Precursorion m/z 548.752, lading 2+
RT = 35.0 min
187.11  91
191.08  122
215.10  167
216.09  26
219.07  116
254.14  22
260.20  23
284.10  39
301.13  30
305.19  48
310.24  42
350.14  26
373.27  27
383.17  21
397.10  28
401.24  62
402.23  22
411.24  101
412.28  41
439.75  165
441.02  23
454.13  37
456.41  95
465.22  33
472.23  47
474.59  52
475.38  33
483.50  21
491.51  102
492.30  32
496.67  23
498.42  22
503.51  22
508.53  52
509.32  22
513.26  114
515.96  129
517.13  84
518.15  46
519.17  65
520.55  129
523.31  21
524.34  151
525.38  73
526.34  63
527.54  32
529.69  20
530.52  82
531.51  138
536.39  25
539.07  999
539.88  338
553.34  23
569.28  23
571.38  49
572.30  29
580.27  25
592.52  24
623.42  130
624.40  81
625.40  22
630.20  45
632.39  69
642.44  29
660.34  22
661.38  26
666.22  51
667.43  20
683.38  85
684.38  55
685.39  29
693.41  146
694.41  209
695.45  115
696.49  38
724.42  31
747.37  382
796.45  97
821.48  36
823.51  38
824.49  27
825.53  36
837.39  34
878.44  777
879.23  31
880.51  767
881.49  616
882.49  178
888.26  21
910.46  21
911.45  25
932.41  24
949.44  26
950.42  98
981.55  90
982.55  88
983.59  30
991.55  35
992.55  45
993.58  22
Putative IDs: {"AFMDDQEIK": "99%"}
Elemental formula: C47H73N11O17S; Calculated mass: 1095.4907 Da; Precursor neutral mass: 1095.489 Da; Residues the ladder does not order: Q6-E7
Peaks accounted for: y7 (878.44); y6 (747.37); y7^2 (439.75); a2 (191.08); b2 (219.07); y8^2 (513.26); b8 (950.42); y5 (632.39); b7 (837.39); b4 (465.22); b3 (350.14); b5 (580.27); b8-18 (932.41); y2 (260.20)

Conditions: Differential ultracentrifugation (10 000 S and 100 S), protein extraction, SDS-PAGE with 10 slices per lane, in-gel trypsin digestion, C18 ZipTip cleanup, Easy-nLC II nano-HPLC with LTQ Orbitrap Velos MS/MS. Sample details: run type: fraction series; organism: Methanosaeta and Candidatus Velamenicoccus archaeovorus (enrichment culture); material: cells; medium: methanogenic medium with limonene as carbon source; extract: 10 000 S pellet (10kS cells); fraction: gel slice 02. The peptides come from proteins digested with trypsin. Spectra from LTQ Orbitrap Velos, fragmentation method CID. Fragment m/z values are accurate only to about 0.5.